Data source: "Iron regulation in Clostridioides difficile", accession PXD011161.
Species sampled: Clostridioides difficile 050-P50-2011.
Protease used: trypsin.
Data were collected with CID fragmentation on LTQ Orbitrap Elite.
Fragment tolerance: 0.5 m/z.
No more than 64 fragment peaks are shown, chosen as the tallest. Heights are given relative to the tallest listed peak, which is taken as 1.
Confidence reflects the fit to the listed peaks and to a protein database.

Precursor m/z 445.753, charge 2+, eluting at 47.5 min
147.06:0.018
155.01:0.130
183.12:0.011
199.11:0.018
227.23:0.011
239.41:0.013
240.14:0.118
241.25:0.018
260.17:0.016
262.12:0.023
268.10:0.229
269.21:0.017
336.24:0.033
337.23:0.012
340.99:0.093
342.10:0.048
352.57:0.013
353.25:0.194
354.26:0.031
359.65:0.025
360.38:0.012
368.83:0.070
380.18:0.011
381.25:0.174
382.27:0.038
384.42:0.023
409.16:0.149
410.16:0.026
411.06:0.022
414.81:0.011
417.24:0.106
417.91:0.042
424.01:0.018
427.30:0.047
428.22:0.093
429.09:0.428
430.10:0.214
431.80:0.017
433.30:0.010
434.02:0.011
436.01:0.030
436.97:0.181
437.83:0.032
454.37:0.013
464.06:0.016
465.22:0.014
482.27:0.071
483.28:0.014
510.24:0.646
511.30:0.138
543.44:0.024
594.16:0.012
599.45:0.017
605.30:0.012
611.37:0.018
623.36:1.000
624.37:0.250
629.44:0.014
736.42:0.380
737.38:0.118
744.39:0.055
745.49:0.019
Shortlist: {"GPIITFDK": "99%"}
Monoisotopic mass: 889.4909 Da; Intensity explained: 73%; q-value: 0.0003; Observed mass: 889.491 Da
What each peak is:
147.06:0.018 [unassigned]
155.01:0.130 [b2]
183.12:0.011 [unassigned]
199.11:0.018 [unassigned]
227.23:0.011 [unassigned]
239.41:0.013 [unassigned]
240.14:0.118 [a3]
241.25:0.018 [unassigned]
260.17:0.016 [unassigned]
262.12:0.023 [y2]
268.10:0.229 [b3]
269.21:0.017 [unassigned]
336.24:0.033 [unassigned]
337.23:0.012 [unassigned]
340.99:0.093 [unassigned]
342.10:0.048 [unassigned]
352.57:0.013 [unassigned]
353.25:0.194 [a4]
354.26:0.031 [unassigned]
359.65:0.025 [y6-H2O++]
360.38:0.012 [unassigned]
368.83:0.070 [y6++]
380.18:0.011 [unassigned]
381.25:0.174 [b4]
382.27:0.038 [b4 isotope]
384.42:0.023 [unassigned]
409.16:0.149 [y3]
410.16:0.026 [y3 isotope]
411.06:0.022 [unassigned]
414.81:0.011 [unassigned]
417.24:0.106 [y7++]
417.91:0.042 [unassigned]
424.01:0.018 [unassigned]
427.30:0.047 [unassigned]
428.22:0.093 [unassigned]
429.09:0.428 [unassigned]
430.10:0.214 [unassigned]
431.80:0.017 [unassigned]
433.30:0.010 [unassigned]
434.02:0.011 [unassigned]
436.01:0.030 [unassigned]
436.97:0.181 [parent-H2O++]
437.83:0.032 [unassigned]
454.37:0.013 [unassigned]
464.06:0.016 [unassigned]
465.22:0.014 [unassigned]
482.27:0.071 [b5]
483.28:0.014 [b5 isotope]
510.24:0.646 [y4]
511.30:0.138 [y4 isotope]
543.44:0.024 [unassigned]
594.16:0.012 [unassigned]
599.45:0.017 [unassigned]
605.30:0.012 [unassigned]
611.37:0.018 [unassigned]
623.36:1.000 [y5]
624.37:0.250 [y5 isotope]
629.44:0.014 [unassigned]
736.42:0.380 [y6]
737.38:0.118 [y6 isotope]
744.39:0.055 [b7]
745.49:0.019 [b7 isotope]